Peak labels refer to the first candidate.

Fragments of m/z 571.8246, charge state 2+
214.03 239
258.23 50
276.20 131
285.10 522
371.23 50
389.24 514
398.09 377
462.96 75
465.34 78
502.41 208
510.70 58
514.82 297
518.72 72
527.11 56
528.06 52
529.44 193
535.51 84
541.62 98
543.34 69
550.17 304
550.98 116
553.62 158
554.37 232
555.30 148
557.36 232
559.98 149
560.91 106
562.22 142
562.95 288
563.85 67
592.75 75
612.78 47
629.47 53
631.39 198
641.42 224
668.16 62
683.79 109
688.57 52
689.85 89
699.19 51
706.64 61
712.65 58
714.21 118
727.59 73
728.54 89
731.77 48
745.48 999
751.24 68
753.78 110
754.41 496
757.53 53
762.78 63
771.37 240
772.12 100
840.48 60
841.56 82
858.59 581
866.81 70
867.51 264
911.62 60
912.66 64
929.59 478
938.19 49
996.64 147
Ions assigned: 276.20 (y2 +EK) | 389.24 (y3 +I) | 502.41 (y4 +L) | 631.39 (y5 +E) | 745.48 (y6 +N) | 858.59 (y7 +I) | 929.59 (y8 +A) | 465.34 (y8++) | 514.82 (y9++ +V) | 214.03 (b2 +[+43.0058]-AV) | 285.10 (b3 +A) | 398.09 (b4 +I) | 641.42 (b6 +NE) | 754.41 (b7 +L) | 867.51 (b8 +I) | 996.64 (b9 +E) | 258.23 (y2-H2O) | 371.23 (y3-H2O) | 840.48 (y7-H2O) | 911.62 (y8-H2O) | 562.95 (parent-H2O++)
Possible identities:
- [+43.0058]-AVAINELIEK | 0.90
Modifications: carbamylation on the N-terminus
Error: +0.3 ppm
Cleavages seen: 9 of 9
Taxon: Bacillus subtilis

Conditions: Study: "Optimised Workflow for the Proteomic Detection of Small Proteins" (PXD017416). Taxon: Bacillus subtilis subsp. subtilis str. 168. Protease: trypsin. The method of fragmentation was CID. Low-resolution MS/MS; allow 0.5 m/z on fragment masses.